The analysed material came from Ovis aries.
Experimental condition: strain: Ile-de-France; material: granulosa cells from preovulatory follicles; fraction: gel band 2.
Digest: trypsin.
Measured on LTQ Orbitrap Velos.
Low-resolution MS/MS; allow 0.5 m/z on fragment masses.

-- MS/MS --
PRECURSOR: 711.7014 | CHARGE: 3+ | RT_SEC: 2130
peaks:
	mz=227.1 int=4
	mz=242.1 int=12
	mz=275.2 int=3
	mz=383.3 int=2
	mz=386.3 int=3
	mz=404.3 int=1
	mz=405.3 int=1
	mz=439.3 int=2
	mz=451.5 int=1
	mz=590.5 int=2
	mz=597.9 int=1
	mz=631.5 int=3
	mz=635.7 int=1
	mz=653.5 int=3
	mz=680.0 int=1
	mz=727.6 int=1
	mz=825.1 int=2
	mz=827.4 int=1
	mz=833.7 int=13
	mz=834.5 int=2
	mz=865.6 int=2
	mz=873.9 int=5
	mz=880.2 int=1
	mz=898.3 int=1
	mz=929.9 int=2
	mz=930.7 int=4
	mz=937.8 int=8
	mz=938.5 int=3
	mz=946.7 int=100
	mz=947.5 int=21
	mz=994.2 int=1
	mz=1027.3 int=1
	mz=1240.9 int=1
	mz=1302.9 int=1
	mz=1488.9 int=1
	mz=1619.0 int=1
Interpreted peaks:
- 275.2: y2
- 404.3: y3
- 590.5: y5
- 833.7: y14(2+)
- 946.7: y16(2+)
- 631.5: y16(3+)
- 242.1: b2
- 386.3: y3-18
- 937.8: y16-18(2+)
Peptide matches: {"LKPEPDTLC[Propionamide]AEFKADEKK": 0.65}